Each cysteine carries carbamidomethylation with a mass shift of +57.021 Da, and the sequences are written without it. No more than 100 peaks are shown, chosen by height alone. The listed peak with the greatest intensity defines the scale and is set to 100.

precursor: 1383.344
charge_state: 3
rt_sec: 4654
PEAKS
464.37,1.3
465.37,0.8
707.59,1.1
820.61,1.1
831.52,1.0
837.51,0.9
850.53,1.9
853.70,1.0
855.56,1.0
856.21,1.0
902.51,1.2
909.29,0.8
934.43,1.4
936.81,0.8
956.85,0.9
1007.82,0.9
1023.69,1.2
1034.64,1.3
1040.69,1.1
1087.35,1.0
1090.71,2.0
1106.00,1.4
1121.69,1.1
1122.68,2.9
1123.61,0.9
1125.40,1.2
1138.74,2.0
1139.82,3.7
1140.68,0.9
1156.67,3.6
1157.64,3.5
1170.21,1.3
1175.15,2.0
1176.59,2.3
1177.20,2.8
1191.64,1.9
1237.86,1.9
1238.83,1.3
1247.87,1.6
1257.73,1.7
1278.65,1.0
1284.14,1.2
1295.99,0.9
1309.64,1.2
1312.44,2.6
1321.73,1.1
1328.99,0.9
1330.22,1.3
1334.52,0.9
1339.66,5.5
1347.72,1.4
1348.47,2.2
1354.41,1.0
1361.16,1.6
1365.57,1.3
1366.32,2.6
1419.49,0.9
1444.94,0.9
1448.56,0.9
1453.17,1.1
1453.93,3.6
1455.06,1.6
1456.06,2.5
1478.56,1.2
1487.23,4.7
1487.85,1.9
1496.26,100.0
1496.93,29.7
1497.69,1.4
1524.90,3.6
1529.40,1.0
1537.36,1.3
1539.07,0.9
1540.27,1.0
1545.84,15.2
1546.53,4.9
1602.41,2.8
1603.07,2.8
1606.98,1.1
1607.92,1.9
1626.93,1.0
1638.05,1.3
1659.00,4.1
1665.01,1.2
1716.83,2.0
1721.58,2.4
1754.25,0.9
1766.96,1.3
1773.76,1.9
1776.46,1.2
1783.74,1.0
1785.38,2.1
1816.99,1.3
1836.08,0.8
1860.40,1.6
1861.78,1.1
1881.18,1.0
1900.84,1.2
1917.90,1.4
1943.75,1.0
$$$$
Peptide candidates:
1. ANQN(+0.98)SSNDLLVPGAAQ(+0.98)AIDQMKLEIASEFGVNLGADTTSR (prob. 0.25)
2. ANQN(+0.98)SSNDLLVPGAAQAIDQ(+0.98)MKLEIASEFGVNLGADTTSR (prob. 0.20)
3. ANQ(+0.98)NSSNDLLVPGAAQ(+0.98)AIDQMKLEIASEFGVNLGADTTSR (prob. 0.10)
4. AN(+0.98)QNSSNDLLVPGAAQ(+0.98)AIDQMKLEIASEFGVNLGADTTSR (prob. 0.10)
Localization is not certain.
Observed mass: 4147.010 Da
Fragment annotation, assuming the first:
1090.71  y11
1139.82  b11-18
1140.68  b11-18 isotope
1496.26  y29(2+)
1524.90  y15
1545.84  y30(2+)
1602.41  y31(2+)
1659.00  y32(2+)
1721.58  b33(2+)
1785.38  b35(2+)

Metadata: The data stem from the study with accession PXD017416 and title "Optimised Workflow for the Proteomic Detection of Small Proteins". Species sampled: Bacillus subtilis subsp. subtilis str. 168. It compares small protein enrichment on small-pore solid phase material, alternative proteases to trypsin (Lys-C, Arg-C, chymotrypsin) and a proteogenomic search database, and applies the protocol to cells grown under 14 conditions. Sample details: strain: 168 trp+; material: cells (intracellular proteins); extract: Arg-C digest; method: LTQ Orbitrap Elite, CID. Cleaved with trypsin. Fragmentation | CID. MS2 resolution: low (0.5 m/z tolerance).